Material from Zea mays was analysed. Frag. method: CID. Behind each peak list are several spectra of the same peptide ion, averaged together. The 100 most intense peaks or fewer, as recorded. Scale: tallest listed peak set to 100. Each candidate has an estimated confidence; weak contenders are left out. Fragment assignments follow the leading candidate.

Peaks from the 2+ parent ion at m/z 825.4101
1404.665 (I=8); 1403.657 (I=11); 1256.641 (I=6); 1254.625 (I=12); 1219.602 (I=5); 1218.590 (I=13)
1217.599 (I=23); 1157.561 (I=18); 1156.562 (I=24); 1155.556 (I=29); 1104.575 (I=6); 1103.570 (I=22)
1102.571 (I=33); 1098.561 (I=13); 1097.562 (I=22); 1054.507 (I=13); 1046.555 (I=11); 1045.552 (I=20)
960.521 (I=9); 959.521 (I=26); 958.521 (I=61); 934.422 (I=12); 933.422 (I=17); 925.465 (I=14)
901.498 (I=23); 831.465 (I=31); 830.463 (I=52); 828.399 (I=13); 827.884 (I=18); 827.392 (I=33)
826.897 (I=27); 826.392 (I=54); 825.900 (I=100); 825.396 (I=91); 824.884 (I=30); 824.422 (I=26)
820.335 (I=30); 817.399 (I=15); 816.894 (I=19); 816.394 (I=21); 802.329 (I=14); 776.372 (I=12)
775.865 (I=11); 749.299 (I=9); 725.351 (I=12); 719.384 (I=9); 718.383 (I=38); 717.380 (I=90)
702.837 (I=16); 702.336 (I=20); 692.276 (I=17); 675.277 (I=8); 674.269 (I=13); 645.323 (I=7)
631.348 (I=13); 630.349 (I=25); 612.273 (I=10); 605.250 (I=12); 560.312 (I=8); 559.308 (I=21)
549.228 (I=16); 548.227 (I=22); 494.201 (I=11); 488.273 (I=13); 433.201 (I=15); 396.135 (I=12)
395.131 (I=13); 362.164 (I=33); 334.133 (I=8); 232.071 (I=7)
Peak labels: y4 at 488.273, y5 at 559.308, y6 at 630.349, y7 at 717.380, y8 at 830.463, y9 at 901.498, y10 at 958.521, y11 at 1045.552, y12 at 1102.571, y13 at 1217.599, y15 at 1403.657, y15^2 at 702.336, y16^2 at 775.865, b3 at 362.164, b4 at 433.201, b5 at 548.227, b6 at 605.250, b7 at 692.276, b8 at 749.299, b9 at 820.335, b10 at 933.422, b7-H2O at 674.269, b9-H2O at 802.329, precursor-H2O^2 at 816.394, precursor^2 at 825.396, FDA internal at 334.133, b5 13C at 549.228, y5 13C at 560.312, y6 13C at 631.348, b7-H2O 13C at 675.277, y15^2 13C at 702.837, y7 13C at 718.383, y7 13C2 at 719.384, y16^2 13C at 776.372, precursor-H2O^2 13C at 816.894, precursor-H2O^2 13C2 at 817.399, precursor^2 13C at 825.900, precursor^2 13C2 at 826.392, precursor^2 13C3 at 826.897, y8 13C at 831.465, b10 13C at 934.422, y10 13C at 959.521, y10 13C2 at 960.521, y11 13C at 1046.555, y12 13C at 1103.570, y12 13C2 at 1104.575, y13 13C at 1218.590, y13 13C2 at 1219.602, y15 13C at 1404.665
Ranking:
1. VFDADGSGAISAAELAR	very high
PTMs: none | Explained intensity: 78%